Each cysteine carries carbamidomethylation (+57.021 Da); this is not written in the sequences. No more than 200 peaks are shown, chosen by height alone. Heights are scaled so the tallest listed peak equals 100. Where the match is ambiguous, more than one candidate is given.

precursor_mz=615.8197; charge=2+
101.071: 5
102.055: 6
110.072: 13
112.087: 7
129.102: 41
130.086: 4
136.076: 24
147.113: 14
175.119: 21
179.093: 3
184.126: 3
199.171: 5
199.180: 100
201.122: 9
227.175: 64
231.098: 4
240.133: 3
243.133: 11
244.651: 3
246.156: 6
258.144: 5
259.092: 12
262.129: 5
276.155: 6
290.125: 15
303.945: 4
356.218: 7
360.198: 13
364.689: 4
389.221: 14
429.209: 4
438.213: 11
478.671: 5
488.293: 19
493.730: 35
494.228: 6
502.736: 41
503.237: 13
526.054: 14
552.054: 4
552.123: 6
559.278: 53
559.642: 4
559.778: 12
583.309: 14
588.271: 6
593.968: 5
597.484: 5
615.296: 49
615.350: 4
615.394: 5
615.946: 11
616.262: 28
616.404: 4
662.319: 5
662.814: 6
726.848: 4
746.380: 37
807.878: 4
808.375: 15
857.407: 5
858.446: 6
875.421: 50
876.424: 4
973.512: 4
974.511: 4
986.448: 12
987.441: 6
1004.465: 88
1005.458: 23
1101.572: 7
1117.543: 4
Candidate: LLEEEEKNAR
ID confidence: very strong
Next best: -
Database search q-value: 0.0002 | Taxon: Mus musculus | Measured neutral mass: 1229.625 Da | Stretches of unproven order: none
Matched peaks:
imm. E 102.06
imm. R-NH3 112.09
y1 175.12
a2 199.18
b2 227.18
int. EE-CO 231.10
int. EK-H2O 240.13
int. LE 243.13
y2 246.16
int. EK 258.14
int. EE 259.09
b3 356.22
y3 360.20
y6-H2O²⁺ 364.69
y7-H2O²⁺ 429.21
y7²⁺ 438.21
y4 488.29
y8-H2O²⁺ 493.73
y8-H2O²⁺+i 494.23
y8²⁺ 502.74
y8²⁺+i 503.24
y9²⁺ 559.28
y9²⁺+i 559.78
y6 746.38
y7-H2O 857.41
y7 875.42
y7+i 876.42
y8-H2O 986.45
y8 1004.47
y9 1117.54

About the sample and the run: The sample is from Mus musculus. The study seeks RNA-binding proteins that prefer m6A-modified RNA, using a biotinylated RNA bait from a known m6A site in the Dlg4 (PSD-95) mRNA 3'-UTR. Lysates of a mouse hippocampal cell line were pulled down with m6A-RNA, unmodified A-RNA or no RNA, and the eluates were compared by proteomics. Recorded for this sample: strain: mHippoE-2; material: hippocampal cell line lysate; extract: RNA pulldown, streptavidin-agarose, biotin elution. Enzyme: trypsin. The experiment used Q Exactive HF as its mass spectrometer.